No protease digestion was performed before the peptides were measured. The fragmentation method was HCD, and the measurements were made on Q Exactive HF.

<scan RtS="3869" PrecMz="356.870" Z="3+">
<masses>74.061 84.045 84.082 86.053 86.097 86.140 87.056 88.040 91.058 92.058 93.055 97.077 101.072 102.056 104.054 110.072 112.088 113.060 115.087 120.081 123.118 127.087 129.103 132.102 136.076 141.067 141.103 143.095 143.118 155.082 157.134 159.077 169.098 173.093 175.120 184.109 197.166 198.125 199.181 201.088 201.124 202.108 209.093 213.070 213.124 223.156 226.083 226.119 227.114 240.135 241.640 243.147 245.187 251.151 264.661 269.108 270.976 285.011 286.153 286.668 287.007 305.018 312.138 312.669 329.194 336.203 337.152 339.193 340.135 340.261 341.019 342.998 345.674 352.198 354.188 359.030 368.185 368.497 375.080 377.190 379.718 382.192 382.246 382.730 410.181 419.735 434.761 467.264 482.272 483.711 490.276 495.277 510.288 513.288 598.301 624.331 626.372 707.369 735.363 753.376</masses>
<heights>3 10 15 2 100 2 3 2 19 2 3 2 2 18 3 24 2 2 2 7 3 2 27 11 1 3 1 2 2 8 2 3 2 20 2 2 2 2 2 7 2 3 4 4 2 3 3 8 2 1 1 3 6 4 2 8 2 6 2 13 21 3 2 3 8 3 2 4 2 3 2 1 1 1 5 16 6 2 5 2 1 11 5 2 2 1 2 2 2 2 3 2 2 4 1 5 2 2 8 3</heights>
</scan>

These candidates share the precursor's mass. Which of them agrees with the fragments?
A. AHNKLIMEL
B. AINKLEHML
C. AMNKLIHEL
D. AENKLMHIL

D fits best.

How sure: almost certain
Fragment ions: 132.102 [y1], 245.187 [y2], 382.246 [y3], 513.288 [y4], 626.372 [y5], 434.761 [y7 2+], 201.088 [b2], 495.277 [y4-H2O], 490.276 [y8-H2O 2+], 173.093 [a2], 382.192 [internal LMH], 510.288 [internal KLMH], 84.045 [imm. E-H2O], 84.082 [imm. K-NH3], 86.097 [imm. L/I], 87.056 [imm. N], 102.056 [imm. E], 104.054 [imm. M], 110.072 [imm. H]